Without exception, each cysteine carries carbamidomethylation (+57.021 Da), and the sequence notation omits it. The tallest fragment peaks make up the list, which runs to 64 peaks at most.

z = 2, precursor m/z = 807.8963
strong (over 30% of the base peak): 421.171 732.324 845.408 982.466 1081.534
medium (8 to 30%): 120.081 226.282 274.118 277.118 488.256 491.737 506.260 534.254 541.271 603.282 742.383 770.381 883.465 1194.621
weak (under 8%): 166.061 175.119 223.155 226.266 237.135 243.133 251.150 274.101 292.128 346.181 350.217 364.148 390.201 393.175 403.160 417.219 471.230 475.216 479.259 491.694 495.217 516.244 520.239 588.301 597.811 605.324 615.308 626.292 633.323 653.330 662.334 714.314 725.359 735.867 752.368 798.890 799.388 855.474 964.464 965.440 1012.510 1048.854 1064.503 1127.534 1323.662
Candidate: GSFEIVHIEDAAGNR
Estimated probability: 0.99
PTMs: none | Calculated monoisotopic mass: 1613.7798 Da | Precursor mass error: -1.1 ppm | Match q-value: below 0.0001 | Residues the ladder does not order: G1-S2, G13-N14
Peak identities:
- 120.081: immonium F
- 175.119: y1
- 223.155: internal-HI-28
- 237.135: internal-VH
- 243.133: internal-EI
- 251.150: internal-HI
- 274.118: b3-18
- 277.118: internal-FE
- 292.128: b3
- 346.181: y3
- 350.217: internal-IVH
- 364.148: internal-SFE
- 390.201: internal-FEI
- 393.175: a4
- 403.160: b4-18
- 417.219: y4
- 421.171: b4
- 471.230: y5-17
- 479.259: internal-EIVH
- 488.256: y5
- 491.737: y9^2
- 495.217: internal-HIED
- 506.260: a5
- 516.244: b5-18
- 534.254: b5
- 541.271: y10^2
- 597.811: y11^2
- 603.282: y6
- 605.324: a6
- 615.308: b6-18
- 633.323: b6
- 653.330: y12-18^2
- 662.334: y12^2
- 714.314: y7-18
- 732.324: y7
- 735.867: y13^2
- 742.383: a7
- 752.368: b7-18
- 770.381: b7
- 798.890: parent-18^2
- 799.388: parent-17^2
- 845.408: y8
- 855.474: a8
- 883.465: b8
- 964.464: y9-18
- 965.440: y9-17
- 982.466: y9
- 1012.510: b9
- 1064.503: y10-17
- 1081.534: y10
- 1127.534: b10
- 1194.621: y11
- 1323.662: y12

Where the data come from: The study covers Synechocystis sp. PCC 6803 and Chlamydomonas reinhardtii. The sample: extract: co-immunoprecipitation eluate, in-gel trypsin digest. Proteolytic enzyme: trypsin. Fragmentation method: HCD.